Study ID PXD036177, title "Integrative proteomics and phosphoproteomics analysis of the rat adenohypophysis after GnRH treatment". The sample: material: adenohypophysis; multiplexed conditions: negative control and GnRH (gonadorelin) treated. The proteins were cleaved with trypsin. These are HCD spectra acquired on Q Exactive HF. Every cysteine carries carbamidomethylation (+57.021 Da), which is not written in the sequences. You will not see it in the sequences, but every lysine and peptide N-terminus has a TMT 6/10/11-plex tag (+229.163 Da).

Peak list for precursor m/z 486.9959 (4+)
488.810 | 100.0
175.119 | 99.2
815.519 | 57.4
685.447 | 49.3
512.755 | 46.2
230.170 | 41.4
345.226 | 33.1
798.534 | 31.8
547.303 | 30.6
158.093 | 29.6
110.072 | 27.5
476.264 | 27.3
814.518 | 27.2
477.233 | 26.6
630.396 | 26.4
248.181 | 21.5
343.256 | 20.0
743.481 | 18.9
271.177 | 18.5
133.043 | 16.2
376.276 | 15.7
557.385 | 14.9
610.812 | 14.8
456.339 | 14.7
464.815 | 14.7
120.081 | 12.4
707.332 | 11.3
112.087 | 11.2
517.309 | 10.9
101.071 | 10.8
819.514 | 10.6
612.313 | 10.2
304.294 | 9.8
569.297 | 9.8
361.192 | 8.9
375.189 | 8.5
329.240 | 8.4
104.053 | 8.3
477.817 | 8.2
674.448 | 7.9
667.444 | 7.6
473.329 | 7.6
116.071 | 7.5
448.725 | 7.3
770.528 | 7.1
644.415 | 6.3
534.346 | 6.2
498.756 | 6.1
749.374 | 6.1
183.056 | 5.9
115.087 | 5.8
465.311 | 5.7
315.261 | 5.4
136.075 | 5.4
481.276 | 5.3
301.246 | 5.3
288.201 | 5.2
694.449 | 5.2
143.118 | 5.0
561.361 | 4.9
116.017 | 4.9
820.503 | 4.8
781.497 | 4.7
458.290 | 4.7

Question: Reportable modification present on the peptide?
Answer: None.

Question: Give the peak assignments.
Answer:
m/z 104.053: M immonium
m/z 110.072: H immonium
m/z 112.087: R-NH3 immonium
m/z 120.081: F immonium
m/z 133.043: C(cam) immonium
m/z 158.093: y1-NH3
m/z 175.119: y1
m/z 230.170: whole tag
m/z 271.177: y2-NH3
m/z 288.201: y2
m/z 345.226: y3
m/z 375.189: b4^2
m/z 448.725: b5^2
m/z 476.264: y4
m/z 477.233: b6^2
m/z 481.276: b2
m/z 512.755: b7^2
m/z 547.303: y5
m/z 569.297: b8^2
m/z 610.812: b9-H2O^2
m/z 612.313: b3
m/z 707.332: y6
m/z 749.374: b4

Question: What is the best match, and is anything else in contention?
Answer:
  NHMHFGAITCAMGIR [almost certain, 99%]

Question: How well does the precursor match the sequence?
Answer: The theoretical value, m/z 486.9944, yields a relative error of +3.2 ppm.

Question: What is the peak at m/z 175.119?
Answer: The peak at m/z 175.119 belongs to y1, i.e. the last residue (R), charge 1+.